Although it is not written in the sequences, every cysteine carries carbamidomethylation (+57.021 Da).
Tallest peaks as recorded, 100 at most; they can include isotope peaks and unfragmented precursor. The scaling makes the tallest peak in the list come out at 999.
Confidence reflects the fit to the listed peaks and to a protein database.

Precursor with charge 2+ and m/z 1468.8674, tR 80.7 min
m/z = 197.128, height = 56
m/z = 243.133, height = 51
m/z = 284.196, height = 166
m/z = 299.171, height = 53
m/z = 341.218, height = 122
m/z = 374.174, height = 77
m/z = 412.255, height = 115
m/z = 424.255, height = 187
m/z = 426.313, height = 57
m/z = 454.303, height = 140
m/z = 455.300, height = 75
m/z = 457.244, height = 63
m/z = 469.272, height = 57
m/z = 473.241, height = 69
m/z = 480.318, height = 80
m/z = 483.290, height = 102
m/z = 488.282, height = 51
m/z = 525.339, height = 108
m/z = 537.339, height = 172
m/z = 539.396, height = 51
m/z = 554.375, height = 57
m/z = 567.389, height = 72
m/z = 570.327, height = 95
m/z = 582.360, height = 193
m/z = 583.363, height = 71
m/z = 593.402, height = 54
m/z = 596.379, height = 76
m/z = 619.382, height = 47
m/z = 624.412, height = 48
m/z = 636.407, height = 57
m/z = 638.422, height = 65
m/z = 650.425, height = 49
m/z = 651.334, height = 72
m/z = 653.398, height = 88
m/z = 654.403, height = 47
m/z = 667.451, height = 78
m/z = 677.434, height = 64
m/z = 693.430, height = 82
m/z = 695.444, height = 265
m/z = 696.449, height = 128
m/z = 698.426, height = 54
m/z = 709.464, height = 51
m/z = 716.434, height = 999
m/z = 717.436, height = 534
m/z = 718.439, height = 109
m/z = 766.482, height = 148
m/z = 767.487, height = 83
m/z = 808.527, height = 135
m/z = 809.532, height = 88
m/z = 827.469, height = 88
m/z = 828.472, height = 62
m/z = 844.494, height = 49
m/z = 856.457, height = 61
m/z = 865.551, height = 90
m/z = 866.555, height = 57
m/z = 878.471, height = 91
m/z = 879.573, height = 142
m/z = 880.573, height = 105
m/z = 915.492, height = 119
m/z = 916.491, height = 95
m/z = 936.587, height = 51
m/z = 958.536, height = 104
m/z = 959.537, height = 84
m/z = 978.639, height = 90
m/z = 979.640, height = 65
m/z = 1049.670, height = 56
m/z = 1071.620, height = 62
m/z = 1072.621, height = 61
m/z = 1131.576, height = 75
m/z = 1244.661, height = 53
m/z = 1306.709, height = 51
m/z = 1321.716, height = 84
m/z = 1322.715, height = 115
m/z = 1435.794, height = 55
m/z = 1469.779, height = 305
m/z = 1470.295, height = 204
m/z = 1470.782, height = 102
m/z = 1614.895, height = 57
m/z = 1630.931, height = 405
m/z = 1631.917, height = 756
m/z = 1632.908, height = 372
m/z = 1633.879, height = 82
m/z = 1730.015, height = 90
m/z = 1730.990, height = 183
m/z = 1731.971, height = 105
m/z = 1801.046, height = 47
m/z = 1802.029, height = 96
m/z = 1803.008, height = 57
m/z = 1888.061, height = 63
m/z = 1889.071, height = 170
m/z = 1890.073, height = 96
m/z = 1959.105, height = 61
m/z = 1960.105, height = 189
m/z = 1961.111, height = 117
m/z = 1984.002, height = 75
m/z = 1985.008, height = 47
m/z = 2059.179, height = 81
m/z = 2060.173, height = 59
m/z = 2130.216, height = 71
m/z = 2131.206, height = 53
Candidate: GILIGIGALAVASAVPVISYLNQPPVYIK, 99%
Molecular formula: C140H230N32O36
Calculated monoisotopic mass: 2935.7151 Da
Precursor error: +1.8 ppm
Backbone bonds with an ion: 18 of 28
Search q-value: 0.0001
Observed mass: 2935.720 Da
Peak identities:
- b3, 284.196
- GIGA internal, 299.171
- IGIG internal, 341.218
- b5, 454.303
- PPVY internal, 457.244
- a6, 539.396
- b6, 567.389
- PPVYI internal, 570.327
- y5, 619.382
- b7, 624.412
- a8, 667.451
- b8-18, 677.434
- b8, 695.444
- b8 iso1, 696.449
- y6, 716.434
- y6 iso1, 717.436
- y6 iso2, 718.439
- b9, 808.527
- b9 iso1, 809.532
- y7-17, 827.469
- y7-17 iso1, 828.472
- y7, 844.494
- b10, 879.573
- b10 iso1, 880.573
- y8, 958.536
- y8 iso1, 959.537
- b11, 978.639
- b11 iso1, 979.640
- b12, 1049.670
- y9, 1071.620
- y9 iso1, 1072.621
- y11, 1321.716
- y11 iso1, 1322.715
- y14, 1630.931
- y15, 1730.015
- y16, 1801.046
- y17, 1888.061
- y18, 1959.105

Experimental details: Sample conditions: organism: Metallosphaera javensis; material: whole cells; treatment: none (host monoculture). Protein cleavage by trypsin. Spectra from Orbitrap Exploris 480, fragmentation method HCD.